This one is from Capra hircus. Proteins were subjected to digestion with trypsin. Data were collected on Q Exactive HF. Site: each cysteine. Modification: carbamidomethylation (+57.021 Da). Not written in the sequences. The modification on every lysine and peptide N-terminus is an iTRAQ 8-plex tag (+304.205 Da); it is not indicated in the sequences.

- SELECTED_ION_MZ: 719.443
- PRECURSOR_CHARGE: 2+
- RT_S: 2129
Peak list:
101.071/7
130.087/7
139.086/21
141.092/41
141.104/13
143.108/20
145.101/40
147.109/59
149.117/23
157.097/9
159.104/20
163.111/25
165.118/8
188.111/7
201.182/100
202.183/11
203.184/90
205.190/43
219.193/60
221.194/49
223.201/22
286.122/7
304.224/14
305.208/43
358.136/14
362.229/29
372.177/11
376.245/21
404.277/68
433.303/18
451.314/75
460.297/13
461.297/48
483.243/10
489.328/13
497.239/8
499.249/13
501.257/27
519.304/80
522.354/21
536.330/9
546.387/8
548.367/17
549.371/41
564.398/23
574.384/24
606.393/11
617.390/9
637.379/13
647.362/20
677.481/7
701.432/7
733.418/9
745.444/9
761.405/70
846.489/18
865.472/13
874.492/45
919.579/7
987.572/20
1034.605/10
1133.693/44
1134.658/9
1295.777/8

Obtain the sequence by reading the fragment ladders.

At charge 2+, a precursor m/z of 719.443 gives a neutral mass of 1436.871 Da.

y series read C-terminus first; origin at water plus a proton (19.018):
y1 451.314: +432.296 = K(+304.21)
y2 564.398: +113.084 = L/I
y3 677.481: +113.083 = L/I
y5 919.579: +242.098 = a gap that fits N + Q (order open)
y6 1034.605: +115.026 = D
Subtracting the last y ion from MH+: 403.27 = V with the terminal +304.21

b series read N-terminus first; origin at a proton (1.007):
b1 404.277: +403.270 = V with the terminal +304.21
b2 519.304: +115.027 = D
b3 647.362: +128.058 = Q
b4 761.405: +114.043 = N
b5 874.492: +113.087 = L/I
b6 987.572: +113.080 = L/I
Step from the last b ion to MH+ less water: 432.30 = K(+304.21)

The spectrum matches VDQNLLK, whose calculated mass is 1436.881 Da. Caveat: nothing in these steps tells L from I.

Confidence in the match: 98%
Matched peaks: b2 (519.304), y1 (451.314), b4 (761.405), b1 (404.277), b5 (874.492), tag ion (305.208), y2 (564.398), b3 (647.362), b6 (987.572), a5 (846.489), y1-H2O (433.303), internal DQN (358.136), y5++ (460.297), y6 (1034.605), y2-H2O (546.387), y3 (677.481), imm. Q (101.071), y5 (919.579)